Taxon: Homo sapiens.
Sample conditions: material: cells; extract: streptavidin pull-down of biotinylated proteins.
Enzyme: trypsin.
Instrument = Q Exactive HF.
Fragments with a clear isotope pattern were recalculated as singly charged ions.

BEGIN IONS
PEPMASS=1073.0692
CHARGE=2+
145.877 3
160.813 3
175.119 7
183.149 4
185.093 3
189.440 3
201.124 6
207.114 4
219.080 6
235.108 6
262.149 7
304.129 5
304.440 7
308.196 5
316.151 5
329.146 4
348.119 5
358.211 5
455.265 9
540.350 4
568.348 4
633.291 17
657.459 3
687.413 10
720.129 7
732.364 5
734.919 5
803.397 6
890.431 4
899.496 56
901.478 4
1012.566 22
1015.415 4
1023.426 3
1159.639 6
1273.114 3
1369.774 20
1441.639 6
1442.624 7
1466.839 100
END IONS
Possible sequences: {"SFSLDEPPLFIPDNIATIR": "90%"}
Mods: none | Calculated mass: 2144.1154 Da | Precursor error: +3.9 ppm | Source protein: PHD finger protein 3 (PHF3, Q92576) | Residues: 680-698 | Species: Homo sapiens | Observed mass: 2144.124 Da
Assignments: y1 +R (175.119); y6 (687.413); y8 +PD (899.496); y9 +I (1012.566); y10 +F (1159.639); y12 +PL (1369.774); y13 +P (1466.839); b2 +SF (235.108); b3-H2O (304.129); a2 (207.114); internal-SL (201.124); internal-PPL (308.196); internal-SLD (316.151); internal-PLF (358.211); internal-PPLF (455.265); internal-PPLFI (568.348)